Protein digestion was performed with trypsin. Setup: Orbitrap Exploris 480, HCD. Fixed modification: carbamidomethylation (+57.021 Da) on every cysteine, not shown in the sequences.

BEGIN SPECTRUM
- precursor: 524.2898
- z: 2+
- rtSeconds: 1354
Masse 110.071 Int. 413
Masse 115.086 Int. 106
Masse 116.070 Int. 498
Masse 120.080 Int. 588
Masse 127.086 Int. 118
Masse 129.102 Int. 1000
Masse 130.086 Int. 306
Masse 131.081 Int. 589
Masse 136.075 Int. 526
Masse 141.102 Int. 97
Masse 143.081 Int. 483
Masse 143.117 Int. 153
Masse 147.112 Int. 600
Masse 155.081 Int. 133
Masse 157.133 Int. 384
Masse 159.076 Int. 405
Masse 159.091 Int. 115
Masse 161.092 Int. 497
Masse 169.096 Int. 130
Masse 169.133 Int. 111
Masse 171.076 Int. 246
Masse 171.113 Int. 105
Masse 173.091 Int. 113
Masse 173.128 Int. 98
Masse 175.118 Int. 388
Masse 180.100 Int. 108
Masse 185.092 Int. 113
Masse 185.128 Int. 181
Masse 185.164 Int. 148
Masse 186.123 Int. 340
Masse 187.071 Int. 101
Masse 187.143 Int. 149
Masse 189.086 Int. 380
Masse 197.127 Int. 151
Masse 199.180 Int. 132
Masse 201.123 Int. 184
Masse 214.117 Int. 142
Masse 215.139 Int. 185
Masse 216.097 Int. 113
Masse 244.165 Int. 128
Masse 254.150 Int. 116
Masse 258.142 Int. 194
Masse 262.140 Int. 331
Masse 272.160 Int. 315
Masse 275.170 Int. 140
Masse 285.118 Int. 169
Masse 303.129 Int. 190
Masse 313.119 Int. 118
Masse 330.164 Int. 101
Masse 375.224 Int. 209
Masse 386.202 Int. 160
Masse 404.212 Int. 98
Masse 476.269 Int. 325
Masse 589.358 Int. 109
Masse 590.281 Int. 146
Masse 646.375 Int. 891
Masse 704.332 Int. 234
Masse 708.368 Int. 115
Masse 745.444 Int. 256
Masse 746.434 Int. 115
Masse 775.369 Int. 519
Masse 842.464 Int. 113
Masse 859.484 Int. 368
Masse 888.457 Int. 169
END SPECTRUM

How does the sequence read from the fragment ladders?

Taking the precursor at m/z 524.2898 with its charge of 2+, we get a neutral mass of 1046.565 Da.

y ladder, starting at 19.018 for water plus a proton, read from the C-terminus:
y1 147.112: +128.094 = K
y2 262.140: +115.028 = D
y3 375.224: +113.084 = L/I
y4 476.269: +101.045 = T
y5 589.358: +113.089 = L/I
y6 646.375: +57.017 = G
y7 745.444: +99.069 = V
y8 859.484: +114.040 = N
Step from the last y ion to MH+: 188.09 = a gap, perhaps S + T

The b series is read from the N-terminus and starts from a proton (1.007):
b2 189.086: +188.079 = a gap, perhaps G + M, or S + T
b3 303.129: +114.043 = N

The steps fix <gap 188.079>NVGLTLDK, where a mass stands for residues that they leave open. Leu and Ile weigh the same, so both are written L.

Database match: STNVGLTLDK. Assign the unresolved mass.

ST accounts for the 188.079 gap (calc. 188.080).
Calculated mass 1046.561 Da; observed 1046.565 Da.

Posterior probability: 0.99
Peak annotations:
m/z 129.10: y1-H2O
m/z 646.38: y6
m/z 147.11: y1
m/z 161.09: a2
m/z 189.09: b2
m/z 859.48: y8
m/z 262.14: y2
m/z 476.27: y4
m/z 272.16: int(GLT)
m/z 130.09: y1-NH3
m/z 745.44: y7
m/z 171.08: b2-H2O
m/z 375.22: y3
m/z 303.13: b3
m/z 285.12: b3-H2O
m/z 254.15: int(GLT-H2O)
m/z 842.46: y8-NH3
m/z 589.36: y5
m/z 330.16: int(TLD)